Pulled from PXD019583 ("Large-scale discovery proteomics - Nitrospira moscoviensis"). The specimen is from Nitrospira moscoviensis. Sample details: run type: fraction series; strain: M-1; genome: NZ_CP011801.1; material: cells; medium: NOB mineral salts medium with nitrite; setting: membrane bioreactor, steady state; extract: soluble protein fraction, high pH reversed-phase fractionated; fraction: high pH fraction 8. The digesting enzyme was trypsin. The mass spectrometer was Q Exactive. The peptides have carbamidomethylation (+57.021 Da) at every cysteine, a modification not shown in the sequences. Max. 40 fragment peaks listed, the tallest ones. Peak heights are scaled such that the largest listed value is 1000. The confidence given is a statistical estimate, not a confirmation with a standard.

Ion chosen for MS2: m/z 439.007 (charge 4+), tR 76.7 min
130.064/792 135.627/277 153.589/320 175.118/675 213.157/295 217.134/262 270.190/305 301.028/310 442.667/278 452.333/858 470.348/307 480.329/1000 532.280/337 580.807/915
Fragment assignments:
y1: 175.118
b2: 270.190
a4: 452.333
b4: 480.329
y8++: 532.280
y9++: 580.807
ID: RLPILPFDELRLDR (90%)
Mods: none | Calculated monoisotopic mass: 1752.0046 Da | Share of listed intensity explained: 59% | Backbone bonds with an ion: 5 of 13 | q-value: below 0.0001 | From protein: Rhodanese domain-containing protein (NITMOv2_1005, A0A0K2GA36) | Measured neutral mass: 1751.999 Da | Stretches of unproven order: R1-L2, P3-I4, F7-D13